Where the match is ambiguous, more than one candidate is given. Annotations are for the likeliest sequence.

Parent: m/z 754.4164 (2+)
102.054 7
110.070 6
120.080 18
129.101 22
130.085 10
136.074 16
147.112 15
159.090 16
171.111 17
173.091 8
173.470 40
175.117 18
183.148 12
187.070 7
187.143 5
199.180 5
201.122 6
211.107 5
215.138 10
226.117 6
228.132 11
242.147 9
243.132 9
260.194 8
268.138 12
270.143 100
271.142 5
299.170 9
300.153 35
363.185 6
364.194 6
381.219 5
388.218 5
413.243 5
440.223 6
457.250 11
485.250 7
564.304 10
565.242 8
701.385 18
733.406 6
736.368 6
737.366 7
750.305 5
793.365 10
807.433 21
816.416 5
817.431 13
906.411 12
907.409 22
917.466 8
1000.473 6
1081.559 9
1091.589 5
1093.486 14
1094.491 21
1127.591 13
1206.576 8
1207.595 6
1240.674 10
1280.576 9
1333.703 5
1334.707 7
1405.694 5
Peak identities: {"175.12": "y1", "701.39": "y6", "816.42": "y7", "917.47": "y8", "1127.59": "y10", "564.30": "y10^2", "1240.67": "y11", "268.14": "b2", "381.22": "b3", "807.43": "b7", "1091.59": "b10", "1333.70": "b12", "364.19": "b3-NH3", "102.05": "E immonium", "1334.71": "b12 13C"}
Putative IDs:
* [Gln->pyro-Glu]-QRIPLTDNGLIER (near certain)
Modified residues: cyclisation to pyroglutamate on the N-terminus; Molecular formula: C65H110N20O21; Calculated monoisotopic mass: 1506.8154 Da; Precursor error: +1.9 ppm; From protein: Large ribosomal subunit protein uL30 (ROHU_033250, A0A498LJU3); Order not fixed by the main ion series: Q1-R2, P4-L5, N8-L10, I11-E12
Likely co-fragmented peptide: LGELWNNLSDSEK [z=2] - y1 147.11, b2 171.11, b3 300.15, y3 363.19, y5 565.24, y8 906.41

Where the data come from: Sample origin: Labeo rohita. Conditions of this sample: material: intestine tissue; treatment: vehicle (PBS injection); time: 48 hours post infection. Peptides were generated by digestion with trypsin. Acquisition details: instrument Orbitrap Fusion, fragmentation HCD.